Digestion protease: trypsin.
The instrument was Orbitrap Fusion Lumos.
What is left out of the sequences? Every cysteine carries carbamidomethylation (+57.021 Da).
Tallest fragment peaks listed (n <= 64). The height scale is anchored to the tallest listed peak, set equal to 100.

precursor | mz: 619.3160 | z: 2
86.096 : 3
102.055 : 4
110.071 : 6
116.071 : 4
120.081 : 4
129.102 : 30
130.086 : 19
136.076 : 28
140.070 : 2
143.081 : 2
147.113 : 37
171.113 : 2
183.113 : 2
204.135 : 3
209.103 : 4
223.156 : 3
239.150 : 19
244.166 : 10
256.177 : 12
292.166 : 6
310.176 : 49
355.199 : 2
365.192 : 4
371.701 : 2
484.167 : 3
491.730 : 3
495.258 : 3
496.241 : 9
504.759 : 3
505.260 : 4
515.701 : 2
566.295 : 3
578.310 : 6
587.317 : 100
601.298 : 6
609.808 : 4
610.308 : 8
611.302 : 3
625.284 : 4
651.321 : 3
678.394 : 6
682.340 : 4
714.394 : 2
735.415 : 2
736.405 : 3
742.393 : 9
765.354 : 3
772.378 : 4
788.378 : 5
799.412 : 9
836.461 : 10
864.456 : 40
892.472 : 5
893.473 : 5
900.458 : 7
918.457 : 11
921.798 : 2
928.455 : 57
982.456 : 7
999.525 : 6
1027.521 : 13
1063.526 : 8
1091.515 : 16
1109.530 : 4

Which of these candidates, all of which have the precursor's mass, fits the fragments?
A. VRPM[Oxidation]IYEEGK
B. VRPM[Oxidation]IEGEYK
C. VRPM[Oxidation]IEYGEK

B, which is VRPM[Oxidation]IEGEYK.

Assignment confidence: 98%
Peak annotations:
m/z 86.096: immonium L/I
m/z 102.055: immonium E
m/z 129.102: y1-H2O
m/z 130.086: y1-NH3
m/z 136.076: immonium Y
m/z 147.113: y1
m/z 239.150: b2-NH3
m/z 256.177: b2
m/z 292.166: y2-H2O
m/z 310.176: y2
m/z 371.701: b6++
m/z 491.730: y8++
m/z 496.241: y4
m/z 587.317: prec-CH4SO++
m/z 610.308: prec-H2O++
m/z 625.284: y5
m/z 678.394: b6-CH4SO
m/z 714.394: a6
m/z 735.415: b7-CH4SO
m/z 742.393: b6
m/z 799.412: b7
m/z 864.456: b8-CH4SO
m/z 900.458: a8
m/z 918.457: y8-CH4SO
m/z 928.455: b8
m/z 982.456: y8
m/z 1027.521: b9-CH4SO
m/z 1063.526: a9
m/z 1091.515: b9